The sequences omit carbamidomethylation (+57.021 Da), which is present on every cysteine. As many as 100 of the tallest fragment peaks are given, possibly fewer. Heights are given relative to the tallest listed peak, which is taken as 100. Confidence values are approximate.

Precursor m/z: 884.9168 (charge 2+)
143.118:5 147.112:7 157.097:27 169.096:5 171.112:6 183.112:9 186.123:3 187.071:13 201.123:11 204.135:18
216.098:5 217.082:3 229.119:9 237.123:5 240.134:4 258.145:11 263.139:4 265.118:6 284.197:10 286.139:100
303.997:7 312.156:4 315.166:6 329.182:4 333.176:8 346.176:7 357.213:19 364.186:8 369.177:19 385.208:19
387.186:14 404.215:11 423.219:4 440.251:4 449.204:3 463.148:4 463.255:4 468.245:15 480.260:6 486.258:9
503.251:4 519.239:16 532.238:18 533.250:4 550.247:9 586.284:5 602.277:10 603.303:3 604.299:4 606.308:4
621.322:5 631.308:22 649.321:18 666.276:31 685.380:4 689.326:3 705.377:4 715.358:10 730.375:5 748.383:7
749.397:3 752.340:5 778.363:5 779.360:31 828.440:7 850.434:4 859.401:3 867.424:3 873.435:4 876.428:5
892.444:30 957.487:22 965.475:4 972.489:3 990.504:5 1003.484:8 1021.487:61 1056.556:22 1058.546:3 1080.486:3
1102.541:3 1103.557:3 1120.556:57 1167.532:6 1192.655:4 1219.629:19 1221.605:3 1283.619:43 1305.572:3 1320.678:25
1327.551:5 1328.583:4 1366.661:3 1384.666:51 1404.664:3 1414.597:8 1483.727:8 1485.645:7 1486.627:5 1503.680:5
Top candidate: GLLASCSDDGELAFWK
Conf.: 90%
Lower-ranked matches: none found
Formula: C78H117N19O26S | Bond coverage: 10 of 15 | Organism: Bos taurus | Order not shown by the fragments: G1-L2, G10-A13, F14-W15
What each peak is: y1 at 147.112; y3 at 480.260; y7 at 850.434; y8 at 965.475; y9 at 1080.486; y10 at 1167.532; y11 at 1327.551; y12 at 1414.597; y13 at 1485.645; b2 at 171.112; b3 at 284.197; b7 at 689.326; y9-NH3++ at 532.238; a2 at 143.118
Likely interfering peptide: VGEVTYVELLM(ox)DAEGK, 2+, precursor 884.94. Ions: b2 at 157.097; y2 at 204.135; b3 at 286.139; y3 at 333.176; b4 at 385.208; y4 at 404.215; b5 at 486.258; y5 at 519.239; b6 at 649.321; y6 at 666.276; b7 at 748.383; y7 at 779.360; y8 at 892.444; y9 at 1021.487; y10 at 1120.556; y11 at 1283.619; y12 at 1384.666; y13 at 1483.727

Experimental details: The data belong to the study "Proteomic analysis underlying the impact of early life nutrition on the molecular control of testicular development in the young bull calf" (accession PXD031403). Sampled organism(s): Bos taurus. Testis tissue homogenized, digested with PreOmics iST kit; label-free DDA on Q Exactive HF-X with M-Class UPLC, C18 column, 85 min gradient. Sample details: material: testes parenchyma. Protein cleavage by trypsin. Ions fragmented via HCD.